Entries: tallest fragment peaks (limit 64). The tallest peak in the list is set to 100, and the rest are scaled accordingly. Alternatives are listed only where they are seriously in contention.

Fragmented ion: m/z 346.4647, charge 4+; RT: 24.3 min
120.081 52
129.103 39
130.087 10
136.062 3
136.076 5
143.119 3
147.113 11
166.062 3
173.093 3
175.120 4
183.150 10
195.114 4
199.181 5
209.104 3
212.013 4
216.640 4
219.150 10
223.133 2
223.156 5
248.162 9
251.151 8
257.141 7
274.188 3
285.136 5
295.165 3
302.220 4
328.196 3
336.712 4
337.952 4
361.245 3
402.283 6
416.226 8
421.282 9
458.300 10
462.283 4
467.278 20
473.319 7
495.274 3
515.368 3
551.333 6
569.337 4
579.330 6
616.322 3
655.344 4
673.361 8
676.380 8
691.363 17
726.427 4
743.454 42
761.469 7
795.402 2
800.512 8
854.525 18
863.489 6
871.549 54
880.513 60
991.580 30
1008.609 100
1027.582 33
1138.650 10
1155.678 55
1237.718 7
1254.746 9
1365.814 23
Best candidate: KVFHAERIVRK (very high)
Modifications: none
Monoisotopic mass: 1381.8306 Da
Bond coverage: 8 of 10
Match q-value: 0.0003
Protein match: Lymphocyte antigen 75 (LY75, O60449)
Position in protein: 658-668
Organism: Homo sapiens
Neutral mass: 1381.830 Da
Marked peaks: 1008.61 y8, 1155.68 y9, 871.55 y7, 120.08 imm F, 129.10 y1-H2O, 991.58 y8-NH3, 854.53 y7-NH3, 147.11 y1, 1138.65 y9-NH3, 130.09 y1-NH3, 1254.75 y10, 800.51 y6, 1237.72 y10-NH3, 257.14 int. FH-CO, 402.28 y3, 285.14 int. FH, 569.34 y9-H2O^2, 495.27 b4-NH3, 209.10 int. HA, 515.37 y4

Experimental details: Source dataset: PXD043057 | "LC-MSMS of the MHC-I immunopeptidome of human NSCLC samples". Species: Homo sapiens. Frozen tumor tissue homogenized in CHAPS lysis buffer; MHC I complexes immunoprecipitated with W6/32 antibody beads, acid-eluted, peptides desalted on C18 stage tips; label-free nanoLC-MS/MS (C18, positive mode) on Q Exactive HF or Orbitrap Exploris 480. Conditions of this sample: material: lung tumor tissue; clinical group: non-small cell lung carcinoma; extract: MHC class I immunoprecipitation (W6/32), eluted peptides. The peptides were measured without protease digestion.